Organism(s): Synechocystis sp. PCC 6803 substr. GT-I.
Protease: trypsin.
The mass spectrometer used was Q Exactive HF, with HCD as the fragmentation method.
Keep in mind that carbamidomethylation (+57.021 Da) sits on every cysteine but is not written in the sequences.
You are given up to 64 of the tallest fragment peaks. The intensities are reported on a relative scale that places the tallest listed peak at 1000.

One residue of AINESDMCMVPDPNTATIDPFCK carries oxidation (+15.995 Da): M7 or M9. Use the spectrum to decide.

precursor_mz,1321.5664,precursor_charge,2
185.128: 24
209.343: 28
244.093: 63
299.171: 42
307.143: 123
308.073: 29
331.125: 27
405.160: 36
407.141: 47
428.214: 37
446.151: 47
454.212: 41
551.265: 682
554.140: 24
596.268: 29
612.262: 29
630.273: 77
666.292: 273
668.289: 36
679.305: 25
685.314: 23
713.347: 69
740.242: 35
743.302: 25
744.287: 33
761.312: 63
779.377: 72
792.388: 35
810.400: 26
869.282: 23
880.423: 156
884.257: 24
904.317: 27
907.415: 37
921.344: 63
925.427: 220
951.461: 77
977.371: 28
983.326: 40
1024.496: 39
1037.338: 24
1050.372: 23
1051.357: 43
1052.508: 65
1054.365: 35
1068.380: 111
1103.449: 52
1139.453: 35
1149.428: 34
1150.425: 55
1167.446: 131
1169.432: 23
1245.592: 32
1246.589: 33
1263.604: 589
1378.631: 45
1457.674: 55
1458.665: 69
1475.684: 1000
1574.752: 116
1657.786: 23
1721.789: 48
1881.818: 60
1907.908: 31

It sits on M9: AINESDMCM[+15.9949]VPDPNTATIDPFCK. There is a fit between b7 at 761.312, b8 at 921.344 and y16 at 1881.818 and M9, and none between b7 at 761.312, b8 at 921.344 and y16 at 1881.818 and M7.

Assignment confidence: 0.99
Peak labels:
y13: 1475.684
y4: 551.265
y11: 1263.604
y5: 666.292
y7: 880.423
b10: 1167.446
y2: 307.143
y14: 1574.752
b9: 1068.380
y8: 951.461
b6: 630.273
y6: 779.377
y13-NH3: 1458.665
y9: 1052.508
int NE: 244.093
b8: 921.344
b7: 761.312
y16: 1881.818
y13-H2O: 1457.674
b10-NH3: 1150.425
b10-CH4SO: 1103.449
y15: 1721.789
int NESD: 446.151
int CM[+15.9949]V: 407.141
y12: 1378.631
b9-NH3: 1051.357
b3: 299.171
y3: 454.212
b4: 428.214
int PFC: 405.160
a10: 1139.453
b10-H2O: 1149.428
y11-NH3: 1246.589
b7-NH3: 744.287
y11-H2O: 1245.592
b6-H2O: 612.262
int PDPNTA: 596.268
int CM[+15.9949]: 308.073
b8-NH3: 904.317
int NES: 331.125
b7-H2O: 743.302
b2: 185.128
int DMCM[+15.9949]: 554.140
b9-H2O: 1050.372
y15-CH4SO: 1657.786